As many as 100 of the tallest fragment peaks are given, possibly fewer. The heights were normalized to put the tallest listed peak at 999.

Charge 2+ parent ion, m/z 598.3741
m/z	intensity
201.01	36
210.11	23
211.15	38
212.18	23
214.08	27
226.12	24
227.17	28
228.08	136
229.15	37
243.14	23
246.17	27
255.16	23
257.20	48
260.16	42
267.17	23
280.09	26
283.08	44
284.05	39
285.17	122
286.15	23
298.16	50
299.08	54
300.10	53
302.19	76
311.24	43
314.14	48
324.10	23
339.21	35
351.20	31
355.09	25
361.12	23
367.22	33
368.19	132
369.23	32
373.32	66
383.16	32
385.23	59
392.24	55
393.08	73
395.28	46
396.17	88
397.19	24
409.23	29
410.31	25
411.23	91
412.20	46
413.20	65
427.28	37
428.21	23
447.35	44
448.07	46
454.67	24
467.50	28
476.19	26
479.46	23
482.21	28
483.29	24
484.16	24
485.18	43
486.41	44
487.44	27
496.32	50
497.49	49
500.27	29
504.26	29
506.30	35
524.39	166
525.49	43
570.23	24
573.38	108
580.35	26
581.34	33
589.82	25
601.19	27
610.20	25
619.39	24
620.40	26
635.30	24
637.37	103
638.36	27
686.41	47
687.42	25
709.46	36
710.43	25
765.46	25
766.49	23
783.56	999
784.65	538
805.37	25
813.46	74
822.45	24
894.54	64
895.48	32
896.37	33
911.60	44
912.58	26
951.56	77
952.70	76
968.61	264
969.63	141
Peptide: GGIGQPLSLLIK [99%]
Mods: none | Formula: C55H98N14O15 | Error: +0.0 ppm | Intensity explained: 51% | Cleavages seen: 7 of 11
Peaks accounted for: 210.11 b3-18, 228.08 b3, 243.14 y2-17, 257.20 a4, 260.16 y2, 267.17 b4-18, 285.17 b4, 373.32 y3, 385.23 a5, 395.28 b5-18, 396.17 b5-17, 397.19 b5-17 13C, 413.20 b5, 486.41 y4, 573.38 y5, 783.56 y7, 784.65 y7 13C, 894.54 y8-17, 895.48 y8-17 13C, 911.60 y8, 912.58 y8 13C, 951.56 y9-17, 968.61 y9, 969.63 y9 13C

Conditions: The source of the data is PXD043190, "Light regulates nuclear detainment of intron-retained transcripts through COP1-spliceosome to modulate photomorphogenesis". Sample organism: Arabidopsis thaliana. The protease used was trypsin. The instrument was Orbitrap Fusion, and the fragmentation method was HCD. Expect fragment mass errors of up to 0.5 m/z.